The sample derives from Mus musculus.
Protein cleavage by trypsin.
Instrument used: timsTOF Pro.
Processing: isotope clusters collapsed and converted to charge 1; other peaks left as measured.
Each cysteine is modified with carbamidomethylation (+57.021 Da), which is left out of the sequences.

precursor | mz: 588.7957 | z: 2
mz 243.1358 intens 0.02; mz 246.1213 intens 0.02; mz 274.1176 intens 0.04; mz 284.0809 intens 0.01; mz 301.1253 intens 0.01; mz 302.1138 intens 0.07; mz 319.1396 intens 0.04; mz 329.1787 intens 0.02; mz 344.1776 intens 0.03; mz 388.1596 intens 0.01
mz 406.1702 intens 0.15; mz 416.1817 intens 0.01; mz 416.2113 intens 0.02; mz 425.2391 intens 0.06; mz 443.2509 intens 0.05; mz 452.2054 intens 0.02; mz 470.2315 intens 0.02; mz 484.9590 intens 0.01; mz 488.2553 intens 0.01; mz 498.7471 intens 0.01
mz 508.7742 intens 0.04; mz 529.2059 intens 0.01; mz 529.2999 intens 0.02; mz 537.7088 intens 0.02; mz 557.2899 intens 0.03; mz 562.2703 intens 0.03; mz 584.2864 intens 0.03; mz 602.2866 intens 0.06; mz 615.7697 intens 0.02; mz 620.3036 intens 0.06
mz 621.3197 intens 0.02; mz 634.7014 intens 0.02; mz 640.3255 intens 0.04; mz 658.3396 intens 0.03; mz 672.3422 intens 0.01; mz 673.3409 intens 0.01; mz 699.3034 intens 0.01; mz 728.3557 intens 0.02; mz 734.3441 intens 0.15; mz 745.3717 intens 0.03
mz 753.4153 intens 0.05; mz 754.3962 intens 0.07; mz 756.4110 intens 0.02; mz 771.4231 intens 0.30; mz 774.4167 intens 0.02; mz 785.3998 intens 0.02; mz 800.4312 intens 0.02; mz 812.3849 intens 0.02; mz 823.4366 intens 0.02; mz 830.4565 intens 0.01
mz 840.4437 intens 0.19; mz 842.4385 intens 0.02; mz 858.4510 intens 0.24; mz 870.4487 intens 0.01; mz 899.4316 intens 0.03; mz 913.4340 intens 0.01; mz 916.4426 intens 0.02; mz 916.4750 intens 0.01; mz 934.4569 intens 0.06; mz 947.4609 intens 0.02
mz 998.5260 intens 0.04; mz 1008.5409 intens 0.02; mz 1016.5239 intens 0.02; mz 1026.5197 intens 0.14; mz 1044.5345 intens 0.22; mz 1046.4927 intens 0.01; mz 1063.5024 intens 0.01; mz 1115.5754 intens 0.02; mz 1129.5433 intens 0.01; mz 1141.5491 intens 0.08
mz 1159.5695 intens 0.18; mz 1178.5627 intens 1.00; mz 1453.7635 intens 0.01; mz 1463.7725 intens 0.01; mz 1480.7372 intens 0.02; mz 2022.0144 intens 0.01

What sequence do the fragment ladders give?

The 2+ precursor at m/z 588.7957 corresponds to a neutral mass of 1175.577 Da.

y ions read from the C-terminal end; the starting point is water plus a proton (19.018):
y2 319.1396: +300.1218 = possibly H + Y, or N + W (order not shown)
y3 406.1702: +87.0306 = S
y ion 620.3036: +214.1334 = possibly L/I + T (order not shown)
y ion 734.3441: +114.0405 = N
y ion 934.4569: +200.1128 = possibly L/I + S, or T + V (order not shown)
y ion 1063.5024: +129.0455 = E
Mass difference, last y ion to MH+: 113.08 = L/I

b ladder as read from the N-terminus, with a proton (1.007) as the base:
b2 243.1358: +242.1285 = possibly E + L/I, or K + N (order not shown)
b3 344.1776: +101.0418 = T
b4 443.2509: +99.0733 = V
b5 557.2899: +114.0390 = N
b ion 771.4231: +214.1332 = possibly L/I + T (order not shown)
b ion 858.4510: +87.0279 = S
b ion 1044.5345: +186.0835 = W
Step from the last b ion to MH+ less water: 114.04 = N

Putting the steps together: LETVN[214.1332 Da]SWN. This is not a full sequence. Any L could be I.

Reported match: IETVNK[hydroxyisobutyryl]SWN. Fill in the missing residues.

- K[hydroxyisobutyryl]: calculated 214.132, observed 214.1332
Calculated mass 1175.582 Da; observed 1175.577 Da.

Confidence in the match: high
Fragment assignments:
243.14 b2
246.12 int. SW-CO
274.12 int. SW
302.11 y2-NH3
319.14 y2
329.18 int. NK[hydroxyisobutyryl]
344.18 b3
388.16 y3-H2O
406.17 y3
416.21 int. NK[hydroxyisobutyryl]S
425.24 b4-H2O
443.25 b4
529.30 a5
557.29 b5
602.29 y4-H2O
620.30 y4
734.34 y5
753.42 b6-H2O
754.40 b6-NH3
771.42 b6
830.46 a7
840.44 b7-H2O
858.45 b7
916.44 y7-H2O
934.46 y7
1026.52 b8-H2O
1044.53 b8
1046.49 y8-NH3
1063.50 y8